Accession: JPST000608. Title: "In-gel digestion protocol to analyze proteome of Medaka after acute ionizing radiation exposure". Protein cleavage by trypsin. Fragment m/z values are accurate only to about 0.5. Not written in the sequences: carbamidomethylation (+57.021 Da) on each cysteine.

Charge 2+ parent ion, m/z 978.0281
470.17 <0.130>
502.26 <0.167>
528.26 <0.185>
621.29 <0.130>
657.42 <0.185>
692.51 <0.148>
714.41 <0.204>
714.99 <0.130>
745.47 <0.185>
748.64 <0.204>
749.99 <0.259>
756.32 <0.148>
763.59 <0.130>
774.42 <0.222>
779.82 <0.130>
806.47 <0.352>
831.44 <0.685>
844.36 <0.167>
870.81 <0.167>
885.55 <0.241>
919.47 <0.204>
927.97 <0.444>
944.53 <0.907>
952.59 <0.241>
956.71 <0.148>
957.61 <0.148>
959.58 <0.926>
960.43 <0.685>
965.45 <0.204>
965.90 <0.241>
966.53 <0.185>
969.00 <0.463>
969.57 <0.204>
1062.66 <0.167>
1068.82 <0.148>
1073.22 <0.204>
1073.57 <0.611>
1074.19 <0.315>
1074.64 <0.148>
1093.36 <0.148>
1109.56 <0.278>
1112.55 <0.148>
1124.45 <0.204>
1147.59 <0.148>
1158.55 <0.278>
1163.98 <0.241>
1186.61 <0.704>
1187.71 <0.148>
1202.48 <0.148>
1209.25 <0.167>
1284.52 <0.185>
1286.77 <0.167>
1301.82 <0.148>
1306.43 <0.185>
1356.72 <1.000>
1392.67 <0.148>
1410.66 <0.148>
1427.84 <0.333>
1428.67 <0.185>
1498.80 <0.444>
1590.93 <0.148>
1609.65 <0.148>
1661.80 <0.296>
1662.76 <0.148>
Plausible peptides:
  IDDLAAGLLELSELHAFK, probability 99%
Mods: none; Elemental formula: C89H143N21O28; Precursor mass error: +0.3 ppm; Matched intensity: 44%; Cleavages seen: 11 of 17; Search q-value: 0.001; Measured neutral mass: 1954.042 Da; Residues whose order the peaks leave open: I1-D3, G7-L8, S12-L14, F17-K18
Annotated peaks:
- y(4), 502.26
- b(5), 528.26
- y(13)++, 714.41
- y(14)++, 749.99
- y(15)++, 806.47
- y(7), 831.44
- y(8), 944.53
- precursor-H2O++, 969.00
- y(9), 1073.57
- b(11), 1124.45
- y(10), 1186.61
- y(10) iso1, 1187.71
- y(12), 1356.72
- y(13), 1427.84
- y(13) iso1, 1428.67
- y(14), 1498.80
- b(15), 1590.93
- b(16), 1661.80
- b(16) iso1, 1662.76